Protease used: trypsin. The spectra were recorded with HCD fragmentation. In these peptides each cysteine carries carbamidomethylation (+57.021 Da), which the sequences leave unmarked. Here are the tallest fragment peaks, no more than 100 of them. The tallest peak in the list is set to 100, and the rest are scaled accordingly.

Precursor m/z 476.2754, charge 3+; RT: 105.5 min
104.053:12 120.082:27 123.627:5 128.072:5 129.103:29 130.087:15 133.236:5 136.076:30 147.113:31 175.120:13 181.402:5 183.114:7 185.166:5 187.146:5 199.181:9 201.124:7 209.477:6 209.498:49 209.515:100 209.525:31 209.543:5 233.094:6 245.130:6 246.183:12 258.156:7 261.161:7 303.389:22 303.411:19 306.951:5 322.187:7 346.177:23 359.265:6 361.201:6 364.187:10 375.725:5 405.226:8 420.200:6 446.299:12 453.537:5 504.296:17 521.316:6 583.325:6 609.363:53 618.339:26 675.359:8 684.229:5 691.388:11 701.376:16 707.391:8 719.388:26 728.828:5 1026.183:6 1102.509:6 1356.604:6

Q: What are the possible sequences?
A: {"TRFVNTVYSLVK": "99%"}

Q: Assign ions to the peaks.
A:
147.113,y1
246.183,y2
359.265,y3
446.299,y4
609.363,y5
258.156,b2
405.226,b3
504.296,b4
618.339,b5
719.388,b6
129.103,y1-H2O
130.087,y1-NH3
701.376,b6-H2O
691.388,a6
346.177,internal-TVY-H2O
364.187,internal-TVY
120.082,imm(F)
136.076,imm(Y)

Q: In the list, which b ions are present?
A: b2, b3, b4, b5 and b6.

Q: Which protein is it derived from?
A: Imaginal disk growth factor 6 (Idgf6, Q23997), residues 142 to 153.

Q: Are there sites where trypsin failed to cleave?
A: The missed-cleavage count is 1, with no cut after R2.

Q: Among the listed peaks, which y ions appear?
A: y1, y2, y3, y4 and y5.